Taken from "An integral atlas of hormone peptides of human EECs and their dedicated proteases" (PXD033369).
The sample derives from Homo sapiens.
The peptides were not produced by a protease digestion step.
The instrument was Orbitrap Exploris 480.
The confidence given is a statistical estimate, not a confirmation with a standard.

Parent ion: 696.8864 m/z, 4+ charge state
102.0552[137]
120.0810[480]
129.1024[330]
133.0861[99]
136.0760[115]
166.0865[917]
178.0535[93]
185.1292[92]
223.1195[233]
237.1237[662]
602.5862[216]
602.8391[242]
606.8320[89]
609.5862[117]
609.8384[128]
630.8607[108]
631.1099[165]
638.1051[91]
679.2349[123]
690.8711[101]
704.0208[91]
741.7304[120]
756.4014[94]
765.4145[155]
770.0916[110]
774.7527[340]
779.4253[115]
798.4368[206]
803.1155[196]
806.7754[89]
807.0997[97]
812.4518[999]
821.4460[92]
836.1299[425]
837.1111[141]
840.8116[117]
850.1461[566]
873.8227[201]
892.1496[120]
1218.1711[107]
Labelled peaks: 102.0552 is Imm-E | 120.0810 is Imm-F | 166.0865 is y_1 | 185.1292 is int IA | 237.1237 is y_2 | 606.8320 is b_10^2 | 741.7304 is b_19^3 | 756.4014 is b_13^2 | 774.7527 is b_20^3 | 812.4518 is b_21^3 | 850.1461 is b_22^3 | 873.8227 is b_23^3 | 1218.1711 is b_21^2
Leading candidate: KSEIAHRFKDLGEEHFKGLVLIAF
Match confidence: 90%
PTMs: none | Calculated mass: 2783.5123 Da | Precursor error: +1.5 ppm | Explained intensity: 54% | Bonds covered: 7 of 23 | Precursor neutral mass: 2783.516 Da | Stretches of unproven order: K1-D10, L11-E13, E14-L19